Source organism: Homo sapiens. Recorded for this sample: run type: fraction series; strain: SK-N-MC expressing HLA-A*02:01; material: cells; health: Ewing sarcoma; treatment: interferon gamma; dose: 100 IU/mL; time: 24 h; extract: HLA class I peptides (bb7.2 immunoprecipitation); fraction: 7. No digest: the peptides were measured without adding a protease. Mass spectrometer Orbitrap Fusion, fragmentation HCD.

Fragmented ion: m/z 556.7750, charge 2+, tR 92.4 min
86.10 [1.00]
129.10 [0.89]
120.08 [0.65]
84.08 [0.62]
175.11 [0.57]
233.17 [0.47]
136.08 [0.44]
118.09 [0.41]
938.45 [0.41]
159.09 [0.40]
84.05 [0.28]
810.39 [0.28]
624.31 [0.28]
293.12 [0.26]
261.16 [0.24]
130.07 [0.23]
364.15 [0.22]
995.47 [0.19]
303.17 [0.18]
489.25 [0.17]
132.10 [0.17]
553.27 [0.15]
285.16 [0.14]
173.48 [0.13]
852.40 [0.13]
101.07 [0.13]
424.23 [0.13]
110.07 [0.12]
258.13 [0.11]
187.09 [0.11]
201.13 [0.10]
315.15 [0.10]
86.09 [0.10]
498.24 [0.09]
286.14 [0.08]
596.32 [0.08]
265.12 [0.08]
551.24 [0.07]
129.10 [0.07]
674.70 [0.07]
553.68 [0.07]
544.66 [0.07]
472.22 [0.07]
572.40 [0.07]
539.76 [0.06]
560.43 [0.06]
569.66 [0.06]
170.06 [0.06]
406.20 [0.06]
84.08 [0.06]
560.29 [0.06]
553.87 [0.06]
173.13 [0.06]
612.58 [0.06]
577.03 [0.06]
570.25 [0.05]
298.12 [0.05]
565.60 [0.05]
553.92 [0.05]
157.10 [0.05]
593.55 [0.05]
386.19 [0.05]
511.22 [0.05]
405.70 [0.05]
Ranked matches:
1. FIYEAWQGV: secure
Mods: none | Calculated monoisotopic mass: 1111.5338 Da | Precursor error: +1.4 ppm | Protein's organism: Homo sapiens | Observed mass: 1111.535 Da | Residues whose order the peaks leave open: F1-I2
Identified fragments:
86.10 [1.00] [Imm-L/I]
129.10 [0.89] [?]
120.08 [0.65] [Imm-F]
84.08 [0.62] [?]
175.11 [0.57] [y2]
233.17 [0.47] [a2]
136.08 [0.44] [Imm-Y]
118.09 [0.41] [y1]
938.45 [0.41] [b7]
159.09 [0.40] [Imm-W]
84.05 [0.28] [Imm-E-H2O]
810.39 [0.28] [b6]
624.31 [0.28] [b5]
293.12 [0.26] [int. YE]
261.16 [0.24] [b2]
130.07 [0.23] [?]
364.15 [0.22] [int. YEA]
995.47 [0.19] [b8]
303.17 [0.18] [y3]
489.25 [0.17] [y4]
132.10 [0.17] [?]
553.27 [0.15] [b4]
285.16 [0.14] [y3-H2O]
173.48 [0.13] [?]
852.40 [0.13] [y7]
101.07 [0.13] [Imm-Q]
424.23 [0.13] [b3]
110.07 [0.12] [?]
258.13 [0.11] [int. AW]
187.09 [0.11] [?]
201.13 [0.10] [?]
315.15 [0.10] [int. WQ]
86.09 [0.10] [?]
498.24 [0.09] [?]
286.14 [0.08] [y3-NH3]
596.32 [0.08] [a5]
265.12 [0.08] [int. YE-CO]
551.24 [0.07] [?]
129.10 [0.07] [?]
674.70 [0.07] [?]
553.68 [0.07] [?]
544.66 [0.07] [?]
472.22 [0.07] [y4-NH3]
572.40 [0.07] [?]
539.76 [0.06] [?]
560.43 [0.06] [?]
569.66 [0.06] [?]
170.06 [0.06] [?]
406.20 [0.06] [int. IYE]
84.08 [0.06] [?]
560.29 [0.06] [y5]
553.87 [0.06] [?]
173.13 [0.06] [?]
612.58 [0.06] [?]
577.03 [0.06] [?]
570.25 [0.05] [?]
298.12 [0.05] [?]
565.60 [0.05] [?]
553.92 [0.05] [?]
157.10 [0.05] [y2-H2O]
593.55 [0.05] [?]
386.19 [0.05] [int. AWQ]
511.22 [0.05] [?]
405.70 [0.05] [?]